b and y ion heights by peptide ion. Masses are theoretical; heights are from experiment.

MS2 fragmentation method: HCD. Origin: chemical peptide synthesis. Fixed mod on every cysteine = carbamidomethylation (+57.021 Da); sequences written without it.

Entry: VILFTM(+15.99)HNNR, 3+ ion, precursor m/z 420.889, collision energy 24
1) 524.753:100 = y8++
2) 468.211:38 = y7++
3) 394.677:23 = y6++
4) 213.160:21 = b2
5) 581.295:17 = y9++
6) 788.347:15 = y6
7) 540.264:11 = y4
8) 403.205:6 = y3
9) 687.299:6 = y5
10) 935.415:4 = y7
11) 344.153:4 = y5++
12) 175.119:3 = y1
13) 289.162:2 = y2
14) 270.635:1 = y4++
15) 326.244:1 = b3

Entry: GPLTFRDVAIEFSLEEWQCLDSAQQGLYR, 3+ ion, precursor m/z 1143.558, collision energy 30
1) 1310.616:100 = y11
2) 1037.501:87 = y9
3) 922.474:86 = y8
4) 1070.599:70 = b10
5) 508.288:62 = y4
6) 1150.585:57 = y10
7) 1438.674:51 = y12
8) 764.405:51 = y6
9) 636.346:50 = y5
10) 1199.642:46 = b11
11) 957.515:44 = b9
12) 338.182:41 = y2
13) 835.442:38 = y7
14) 886.478:26 = b8
15) 1346.710:24 = b12
16) 175.119:23 = y1
17) 1624.754:20 = y13
18) 1433.742:16 = b13
19) 600.325:15 = b11++
20) 1546.826:14 = b14
21) 1804.912:13 = b16
22) 787.410:13 = b7
23) 717.375:12 = b13++
24) 1675.869:11 = b15
25) 995.999:10 = b17++
26) 451.266:8 = y3
27) 838.438:5 = b15++
28) 1753.796:5 = y14
29) 812.880:5 = y13++
30) 1060.028:4 = b18++
31) 902.959:4 = b16++
32) 673.859:4 = b12++
33) 155.081:4 = b2
34) 535.803:3 = b10++
35) 1140.044:3 = b19++
36) 268.166:2 = b3

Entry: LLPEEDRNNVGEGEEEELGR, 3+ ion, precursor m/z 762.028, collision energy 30
1) 1029.454:100 = y18++
2) 1104.480:25 = y10
3) 918.416:23 = y8
4) 916.406:19 = y16++
5) 980.928:18 = y17++
6) 227.175:18 = b2
7) 732.352:15 = y6
8) 603.310:12 = y5
9) 474.267:9 = y4
10) 345.224:8 = y3
11) 794.372:8 = y14++
12) 851.885:7 = y15++
13) 232.140:7 = y2
14) 1047.459:5 = y9
15) 861.395:5 = y7
16) 175.119:3 = y1
17) 552.744:2 = y10++
18) 1085.996:1 = y19++
19) 1081.527:1 = b9
20) 1203.549:1 = y11
21) 459.712:1 = y8++
22) 602.278:1 = y11++
23) 366.680:1 = y6++
24) 524.233:1 = y9++

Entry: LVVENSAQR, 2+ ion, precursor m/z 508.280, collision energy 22
1) 213.160:100 = b2
2) 803.401:67 = y7
3) 402.204:49 = y7++
4) 704.332:23 = y6
5) 575.290:17 = y5
6) 312.228:16 = b3
7) 461.247:7 = y4
8) 451.738:6 = y8++
9) 441.271:6 = b4
10) 374.215:5 = y3
11) 175.119:4 = y1
12) 303.178:3 = y2
13) 902.469:3 = y8
14) 555.314:1 = b5
15) 352.670:1 = y6++
16) 642.346:1 = b6
17) 841.441:1 = b8
18) 713.383:1 = b7
19) 288.148:1 = y5++

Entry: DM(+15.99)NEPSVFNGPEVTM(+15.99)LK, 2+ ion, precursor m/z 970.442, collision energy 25
1) 506.155:100 = b4
2) 1434.730:59 = y13
3) 1151.577:59 = y10
4) 717.869:46 = y13++
5) 1004.508:37 = y9
6) 890.465:31 = y8
7) 508.280:28 = y4
8) 263.070:26 = b2
9) 377.113:24 = b3
10) 789.308:21 = b7
11) 833.444:16 = y7
12) 936.377:11 = b8
13) 839.411:10 = y15++
14) 1250.645:9 = y11
15) 260.197:8 = y2
16) 147.113:8 = y1
17) 407.232:7 = y3
18) 1050.420:7 = b9
19) 782.390:7 = y14++
20) 690.240:6 = b6
21) 1337.677:5 = y12
22) 607.348:5 = y5
23) 603.208:5 = b5

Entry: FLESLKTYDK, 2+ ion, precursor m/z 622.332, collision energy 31
1) 983.504:100 = y8
2) 854.462:50 = y7
3) 261.160:47 = b2
4) 548.798:31 = y9++
5) 526.251:26 = y4
6) 654.346:22 = y5
7) 492.256:19 = y8++
8) 767.430:15 = y6
9) 147.113:15 = y1
10) 1096.589:14 = y9
11) 262.140:11 = y2
12) 1097.551:11 = b9
13) 390.202:7 = b3
14) 425.203:6 = y3
15) 477.234:5 = b4
16) 427.735:5 = y7++
17) 590.318:2 = b5
18) 982.524:2 = b8